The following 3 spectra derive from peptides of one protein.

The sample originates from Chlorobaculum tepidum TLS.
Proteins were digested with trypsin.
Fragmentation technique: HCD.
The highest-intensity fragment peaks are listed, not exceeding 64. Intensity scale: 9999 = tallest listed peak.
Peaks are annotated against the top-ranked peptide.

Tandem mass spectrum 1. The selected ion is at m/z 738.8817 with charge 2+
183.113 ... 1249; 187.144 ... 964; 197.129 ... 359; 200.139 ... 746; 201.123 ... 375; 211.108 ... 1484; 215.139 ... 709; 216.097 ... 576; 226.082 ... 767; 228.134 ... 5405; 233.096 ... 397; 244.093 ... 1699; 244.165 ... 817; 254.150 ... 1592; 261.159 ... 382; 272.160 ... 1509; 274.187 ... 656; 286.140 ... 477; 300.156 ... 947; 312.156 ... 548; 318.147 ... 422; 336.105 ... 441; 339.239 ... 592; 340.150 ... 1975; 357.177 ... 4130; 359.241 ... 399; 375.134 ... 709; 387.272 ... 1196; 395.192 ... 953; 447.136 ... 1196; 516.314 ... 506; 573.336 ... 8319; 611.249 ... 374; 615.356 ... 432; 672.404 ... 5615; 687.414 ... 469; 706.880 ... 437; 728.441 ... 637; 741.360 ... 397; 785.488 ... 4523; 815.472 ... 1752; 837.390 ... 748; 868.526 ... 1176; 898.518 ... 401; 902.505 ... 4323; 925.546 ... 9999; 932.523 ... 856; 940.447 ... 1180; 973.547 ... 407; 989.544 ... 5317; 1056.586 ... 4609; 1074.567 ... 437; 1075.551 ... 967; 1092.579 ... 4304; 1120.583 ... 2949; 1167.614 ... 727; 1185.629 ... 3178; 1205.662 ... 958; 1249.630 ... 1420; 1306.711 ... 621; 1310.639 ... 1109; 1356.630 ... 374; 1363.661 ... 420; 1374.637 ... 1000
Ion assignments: 274.19 [y2], 387.27 [y3], 516.31 [y4], 573.34 [y5], 672.40 [y6], 785.49 [y7], 932.52 [y8], 989.54 [y9], 1120.58 [y10], 1249.63 [y11], 1363.66 [y12], 228.13 [b2], 357.18 [b3], 868.53 [y8-CH4SO], 925.55 [y9-CH4SO], 1056.59 [y10-CH4SO], 1185.63 [y11-CH4SO], 211.11 [b2-NH3], 340.15 [b3-NH3], 741.36 [b7-CH4SO], 200.14 [a2], 706.88 [parent-CH4SO++], 216.10 [NE-CO internal], 226.08 [NE-H2O internal], 244.09 [NE internal], 286.14 [VGE internal], 300.16 [GEI internal], 318.15 [GM(+15.99)L internal], 336.11 [MGM(+15.99) internal], 375.13 [NEM internal]
Sequence: LNEMGM(+15.99)LVGEIVR [very high, 99%]

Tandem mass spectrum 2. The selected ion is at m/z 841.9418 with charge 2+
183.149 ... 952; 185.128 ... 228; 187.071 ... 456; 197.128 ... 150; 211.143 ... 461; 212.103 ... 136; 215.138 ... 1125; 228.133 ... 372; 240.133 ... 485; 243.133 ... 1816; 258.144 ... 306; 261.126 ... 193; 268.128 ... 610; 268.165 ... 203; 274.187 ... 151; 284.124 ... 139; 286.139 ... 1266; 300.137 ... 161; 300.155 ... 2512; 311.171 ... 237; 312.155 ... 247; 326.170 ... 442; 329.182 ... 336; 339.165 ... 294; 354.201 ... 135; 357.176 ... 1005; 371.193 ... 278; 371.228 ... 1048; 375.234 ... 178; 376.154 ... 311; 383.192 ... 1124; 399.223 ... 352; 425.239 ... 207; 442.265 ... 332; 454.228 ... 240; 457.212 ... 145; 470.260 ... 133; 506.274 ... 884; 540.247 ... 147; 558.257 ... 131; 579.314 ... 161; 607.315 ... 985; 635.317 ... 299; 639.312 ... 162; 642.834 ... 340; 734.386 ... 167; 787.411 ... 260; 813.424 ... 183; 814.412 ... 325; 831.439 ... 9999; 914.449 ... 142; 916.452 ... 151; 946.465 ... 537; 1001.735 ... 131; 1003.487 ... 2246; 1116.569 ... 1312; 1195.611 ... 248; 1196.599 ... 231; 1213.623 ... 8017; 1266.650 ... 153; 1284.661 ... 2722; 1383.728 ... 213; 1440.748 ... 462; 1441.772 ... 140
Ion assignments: 274.19 [y2], 375.23 [y3], 506.27 [y4], 635.32 [y5], 734.39 [y6], 831.44 [y7], 946.47 [y8], 1003.49 [y9], 1116.57 [y10], 1213.62 [y11], 607.32 [y11++], 1284.66 [y12], 642.83 [y12++], 1383.73 [y13], 1440.75 [y14], 243.13 [b2], 300.16 [b3], 399.22 [b4], 470.26 [b5], 813.42 [y7-H2O], 814.41 [y7-NH3], 1195.61 [y11-H2O], 1196.60 [y11-NH3], 1266.65 [y12-H2O], 215.14 [a2], 371.23 [a4], 442.27 [a5], 183.15 [PL-CO internal], 187.07 [EG internal], 197.13 [PV internal], 211.14 [PL internal], 228.13 [GVA internal], 268.13 [EGV-H2O internal], 268.17 [VAP internal], 286.14 [EGV internal], 312.16 [DPV internal], 326.17 [PVE internal], 357.18 [EGVA internal], 383.19 [PLGD internal], 457.21 [PVEM internal], 558.26 [PVEMT internal], 579.31 [PLGDPV internal]
Sequence: IEGVAPLGDPVEMTVR [very high, 99%]

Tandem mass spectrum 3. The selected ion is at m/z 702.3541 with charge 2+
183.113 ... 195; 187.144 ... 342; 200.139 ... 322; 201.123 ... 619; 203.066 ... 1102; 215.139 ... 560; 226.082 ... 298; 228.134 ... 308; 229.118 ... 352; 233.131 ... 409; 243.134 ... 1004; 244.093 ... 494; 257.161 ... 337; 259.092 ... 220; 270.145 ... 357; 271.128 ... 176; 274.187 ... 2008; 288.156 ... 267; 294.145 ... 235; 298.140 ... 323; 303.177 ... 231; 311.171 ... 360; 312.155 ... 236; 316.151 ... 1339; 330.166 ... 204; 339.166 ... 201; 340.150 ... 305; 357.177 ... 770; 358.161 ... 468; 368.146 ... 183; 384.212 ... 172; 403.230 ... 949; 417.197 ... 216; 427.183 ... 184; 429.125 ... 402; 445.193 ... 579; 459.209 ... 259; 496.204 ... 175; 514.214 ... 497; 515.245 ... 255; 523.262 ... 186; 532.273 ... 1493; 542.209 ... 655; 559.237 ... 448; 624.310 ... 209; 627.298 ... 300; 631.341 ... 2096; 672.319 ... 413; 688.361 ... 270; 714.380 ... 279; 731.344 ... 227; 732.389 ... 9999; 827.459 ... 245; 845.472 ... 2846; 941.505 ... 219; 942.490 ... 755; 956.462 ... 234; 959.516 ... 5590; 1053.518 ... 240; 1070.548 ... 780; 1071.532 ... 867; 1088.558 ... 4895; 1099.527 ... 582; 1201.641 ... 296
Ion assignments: 274.19 [y2], 403.23 [y3], 532.27 [y4], 631.34 [y5], 732.39 [y6], 845.47 [y7], 959.52 [y8], 1088.56 [y9], 1201.64 [y10], 203.07 [b2], 316.15 [b3], 445.19 [b4], 559.24 [b5], 672.32 [b6], 257.16 [y2-NH3], 515.25 [y4-NH3], 714.38 [y6-H2O], 827.46 [y7-H2O], 941.51 [y8-H2O], 942.49 [y8-NH3], 1070.55 [y9-H2O], 1071.53 [y9-NH3], 298.14 [b3-H2O], 427.18 [b4-H2O], 542.21 [b5-NH3], 288.16 [a3], 417.20 [a4], 183.11 [TV-H2O internal], 187.14 [IT-CO internal], 200.14 [NI-CO internal], 201.12 [TV internal], 215.14 [IT internal], 226.08 [EN-H2O internal], 228.13 [NI internal], 229.12 [DI internal], 243.13 [IE internal], 244.09 [EN internal], 259.09 [EE internal], 312.16 [TVE-H2O internal], 330.17 [TVE internal], 339.17 [IEN-H2O internal], 340.15 [DIE-H2O internal], 357.18 [IEN internal], 358.16 [DIE internal], 459.21 [TVEE internal]
Sequence: SDIENITVEEVR [very high, 99%]

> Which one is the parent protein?
Ferrous iron transport protein A (feoA-1, Q8KBP2).

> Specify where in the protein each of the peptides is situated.
LNEMGMLVGEIVR (27-39), IEGVAPLGDPVEMTVR (40-55), SDIENITVEEVR (64-75).

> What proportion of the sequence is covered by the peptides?
41 of its 75 residues (55%).